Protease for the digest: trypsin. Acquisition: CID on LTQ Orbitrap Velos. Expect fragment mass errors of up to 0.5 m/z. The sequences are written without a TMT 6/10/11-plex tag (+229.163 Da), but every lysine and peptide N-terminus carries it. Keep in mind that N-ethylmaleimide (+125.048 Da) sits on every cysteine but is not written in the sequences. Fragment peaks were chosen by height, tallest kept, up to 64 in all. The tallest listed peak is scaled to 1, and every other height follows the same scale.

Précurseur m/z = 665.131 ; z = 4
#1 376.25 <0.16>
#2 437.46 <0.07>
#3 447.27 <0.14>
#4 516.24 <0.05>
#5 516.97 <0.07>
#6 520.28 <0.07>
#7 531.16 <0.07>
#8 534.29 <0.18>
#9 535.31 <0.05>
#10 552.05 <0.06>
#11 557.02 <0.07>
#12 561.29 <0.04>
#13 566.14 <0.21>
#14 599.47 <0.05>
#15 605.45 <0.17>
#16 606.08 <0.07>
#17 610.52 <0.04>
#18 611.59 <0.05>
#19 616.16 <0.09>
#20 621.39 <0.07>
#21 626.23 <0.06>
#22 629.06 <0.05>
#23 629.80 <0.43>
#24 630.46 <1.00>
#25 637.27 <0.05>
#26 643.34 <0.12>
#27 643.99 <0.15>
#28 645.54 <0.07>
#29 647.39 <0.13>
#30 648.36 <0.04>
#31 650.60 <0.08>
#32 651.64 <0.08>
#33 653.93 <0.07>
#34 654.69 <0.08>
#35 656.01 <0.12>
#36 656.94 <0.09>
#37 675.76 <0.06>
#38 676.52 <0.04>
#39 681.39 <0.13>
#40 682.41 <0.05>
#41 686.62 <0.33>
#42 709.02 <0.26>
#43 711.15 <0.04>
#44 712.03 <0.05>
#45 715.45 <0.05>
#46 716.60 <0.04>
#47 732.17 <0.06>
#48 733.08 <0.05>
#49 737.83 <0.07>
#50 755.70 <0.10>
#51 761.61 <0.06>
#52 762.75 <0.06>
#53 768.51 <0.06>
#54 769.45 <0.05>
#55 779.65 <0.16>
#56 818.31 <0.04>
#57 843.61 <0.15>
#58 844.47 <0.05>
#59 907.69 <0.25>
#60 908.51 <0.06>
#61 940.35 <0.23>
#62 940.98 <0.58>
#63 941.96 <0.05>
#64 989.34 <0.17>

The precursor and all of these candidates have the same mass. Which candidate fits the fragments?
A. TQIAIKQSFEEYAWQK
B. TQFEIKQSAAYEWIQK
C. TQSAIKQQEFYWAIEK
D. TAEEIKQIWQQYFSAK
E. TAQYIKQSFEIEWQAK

Answer: D
Matched b and y fragment ions: 6 for A, 3 for B, 4 for C, 15 for D and 4 for E.

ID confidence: almost certain
Ions assigned: 376.25 -> y1 | 447.27 -> y2 | 531.16 -> b3 | 534.29 -> y3 | 535.31 -> y3 isotope | 566.14 -> b6^2 | 629.80 -> b7^2 | 643.99 -> y8^2 | 681.39 -> y4 | 682.41 -> y4 isotope | 686.62 -> b8^2 | 779.65 -> b9^2 | 843.61 -> b10^2 | 907.69 -> b11^2 | 989.34 -> b12^2